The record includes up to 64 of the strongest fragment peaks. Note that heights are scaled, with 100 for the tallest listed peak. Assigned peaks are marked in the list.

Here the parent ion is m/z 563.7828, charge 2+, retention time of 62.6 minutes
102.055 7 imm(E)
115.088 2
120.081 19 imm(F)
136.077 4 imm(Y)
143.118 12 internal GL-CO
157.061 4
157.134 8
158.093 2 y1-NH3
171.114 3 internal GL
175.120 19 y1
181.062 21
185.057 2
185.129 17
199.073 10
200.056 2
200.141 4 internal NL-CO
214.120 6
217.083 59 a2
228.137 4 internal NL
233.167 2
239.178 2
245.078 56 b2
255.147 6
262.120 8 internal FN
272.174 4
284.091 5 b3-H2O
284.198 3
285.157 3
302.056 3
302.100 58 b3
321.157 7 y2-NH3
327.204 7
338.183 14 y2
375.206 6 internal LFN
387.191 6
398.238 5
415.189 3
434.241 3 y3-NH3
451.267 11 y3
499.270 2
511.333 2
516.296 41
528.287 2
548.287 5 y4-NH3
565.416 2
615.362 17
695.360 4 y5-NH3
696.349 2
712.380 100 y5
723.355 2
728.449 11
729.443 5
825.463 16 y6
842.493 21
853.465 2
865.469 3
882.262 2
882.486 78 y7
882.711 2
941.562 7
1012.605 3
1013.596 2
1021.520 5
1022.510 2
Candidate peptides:
1. DEGLFNLYR | 0.99
Modified residues: none; Chemical formula: C51H75N13O16; Theoretical neutral mass: 1125.5455 Da; Bonds covered: 6 of 8; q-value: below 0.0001; From protein: Mitochondrial GTP/GDP carrier protein 1 (GGC1, P38988); Species: Saccharomyces cerevisiae; Residues whose order the peaks leave open: D1-E2, F5-N6

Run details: The sample is from Saccharomyces cerevisiae. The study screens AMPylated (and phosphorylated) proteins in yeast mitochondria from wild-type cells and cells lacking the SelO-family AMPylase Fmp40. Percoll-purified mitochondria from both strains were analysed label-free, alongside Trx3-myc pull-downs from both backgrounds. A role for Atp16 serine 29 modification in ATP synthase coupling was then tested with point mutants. Sample details: material: mitochondria; genotype: wild type; method: Orbitrap Exploris 480, DDA positive mode. Digestion was done with trypsin. MS/MS fragmentation: HCD.